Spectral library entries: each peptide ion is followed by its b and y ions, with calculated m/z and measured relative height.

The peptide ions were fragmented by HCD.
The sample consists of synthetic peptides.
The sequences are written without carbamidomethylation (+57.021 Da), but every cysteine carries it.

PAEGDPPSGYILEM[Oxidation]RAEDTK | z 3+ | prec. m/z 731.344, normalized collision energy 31
861.92	1.00 y15²⁺
470.19	0.51 b5
169.10	0.27 b2
248.16	0.27 y2
298.14	0.11 b3
813.40	0.10 y14²⁺
1012.47	0.07 y18²⁺
1047.99	0.06 y19²⁺
147.11	0.06 y1
947.95	0.05 y17²⁺
355.16	0.05 b4
972.94	0.05 b18²⁺
1108.53	0.03 y9
363.19	0.03 y3
808.35	0.02 b9
919.44	0.02 y16²⁺
866.40	0.02 y7
995.45	0.02 y8
719.37	0.02 y6
567.24	0.02 b6
1221.61	0.01 y10
764.87	0.01 y13²⁺
433.71	0.01 y7²⁺
1625.78	0.01 y14
1084.49	0.01 b11
1528.73	0.01 y13
563.27	0.01 y5
611.31	0.01 y10²⁺
721.35	0.01 y12²⁺
492.23	0.01 y4
554.77	0.01 y9²⁺

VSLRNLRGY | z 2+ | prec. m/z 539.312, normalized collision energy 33
420.26	1.00 b7²⁺
622.33	0.61 y5
182.08	0.52 y1
239.10	0.44 y2
448.77	0.40 b8²⁺
187.11	0.35 b2
446.26	0.24 y7²⁺
508.29	0.24 y4
683.42	0.21 b6
456.29	0.19 b4
489.78	0.19 y8²⁺
395.20	0.15 y3
570.34	0.14 b5
389.72	0.06 y6²⁺
778.43	0.01 y6

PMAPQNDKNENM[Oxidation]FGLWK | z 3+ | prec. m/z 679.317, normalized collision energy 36
229.10	1.00 b2
300.14	0.58 b3
333.19	0.51 y2
147.11	0.29 y1
503.30	0.23 y4
868.91	0.21 y14²⁺
650.37	0.15 y5
1154.53	0.09 y9
820.38	0.09 y13²⁺
446.28	0.08 y3
525.25	0.08 b5
904.43	0.07 y15²⁺
1282.62	0.05 y10
911.44	0.04 y7
639.29	0.03 b6
754.32	0.03 b7
797.40	0.03 y6
756.35	0.02 y12²⁺
852.38	0.02 b15²⁺
620.27	0.02 b11²⁺

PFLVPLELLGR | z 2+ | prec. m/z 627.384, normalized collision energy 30
797.49	1.00 y7
358.21	0.56 b3
245.13	0.39 b2
1009.64	0.24 y9
896.56	0.17 y8
457.28	0.17 b4
1156.71	0.07 y10
399.25	0.04 y7²⁺
700.44	0.02 y6

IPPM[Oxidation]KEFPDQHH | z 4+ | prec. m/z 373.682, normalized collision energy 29
156.08	1.00 y1
317.14	0.55 y5²⁺
633.27	0.55 y5
460.21	0.27 y11³⁺
536.22	0.27 y4
427.86	0.26 y10³⁺
641.29	0.19 y10²⁺
293.14	0.14 y2
421.19	0.14 y3
780.34	0.09 y6
211.14	0.08 b2
390.67	0.07 y6²⁺
519.24	0.06 y8²⁺
592.76	0.05 y9²⁺
211.10	0.05 y3²⁺
909.38	0.05 y7
1037.48	0.04 y8
600.29	0.04 b10²⁺
147.07	0.02 y2²⁺
268.61	0.01 y4²⁺

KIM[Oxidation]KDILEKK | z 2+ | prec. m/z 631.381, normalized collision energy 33
275.21	1.00 y2
987.55	0.99 b8
147.11	0.75 y1
558.33	0.56 b9²⁺
567.33	0.55 y9²⁺
1020.58	0.49 y8
873.54	0.48 y7
510.79	0.47 y8²⁺
745.43	0.46 b6
745.45	0.46 y6
858.51	0.41 b7
404.25	0.31 y3
517.33	0.26 y4
630.42	0.25 y5
1133.66	0.24 y9
1115.65	0.21 b9
242.19	0.15 b2
389.22	0.14 b3

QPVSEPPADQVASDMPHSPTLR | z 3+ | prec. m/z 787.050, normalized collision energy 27
909.94	1.00 y17²⁺
807.45	0.13 y7
861.42	0.07 y16²⁺
404.23	0.06 y7²⁺
1211.58	0.06 y11
1017.98	0.05 y19²⁺
938.49	0.05 y8
777.37	0.05 y14²⁺
1067.52	0.04 y20²⁺
606.30	0.03 y11²⁺
486.30	0.03 y4
469.75	0.03 y8²⁺
573.34	0.03 y5
1140.55	0.03 y10
175.12	0.03 y1
541.26	0.01 b5
355.70	0.01 y6²⁺
1053.51	0.01 y9
325.19	0.01 b3
974.47	0.01 y18²⁺
1049.49	0.01 b10
812.89	0.01 y15²⁺
719.86	0.01 y13²⁺
570.78	0.01 y10²⁺
655.83	0.01 y12²⁺

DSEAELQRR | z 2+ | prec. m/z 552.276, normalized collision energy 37
494.76	1.00 y8²⁺
386.72	0.36 y6²⁺
175.12	0.28 y1
286.68	0.20 y4²⁺
203.07	0.13 b2
332.11	0.12 b3
403.15	0.07 b4
451.25	0.06 y7²⁺
929.43	0.05 b8
532.19	0.04 b5
772.44	0.04 y6
572.36	0.04 y4
351.21	0.03 y5²⁺
701.41	0.02 y5
459.28	0.02 y3
331.22	0.02 y2
645.27	0.01 b6

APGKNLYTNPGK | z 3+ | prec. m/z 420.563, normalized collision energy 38
301.19	1.00 y3
204.13	0.22 y2
516.28	0.21 y5
147.11	0.13 y1
415.23	0.11 y4
679.34	0.11 y6
906.47	0.05 y8
169.10	0.05 b2
792.43	0.04 y7
581.34	0.02 b6
468.26	0.02 b5
226.12	0.01 b3
546.30	0.01 y10²⁺
1091.58	0.01 y10
354.21	0.01 b4
151.10	0.01 y3²⁺
594.82	0.01 y11²⁺
517.79	0.01 y9²⁺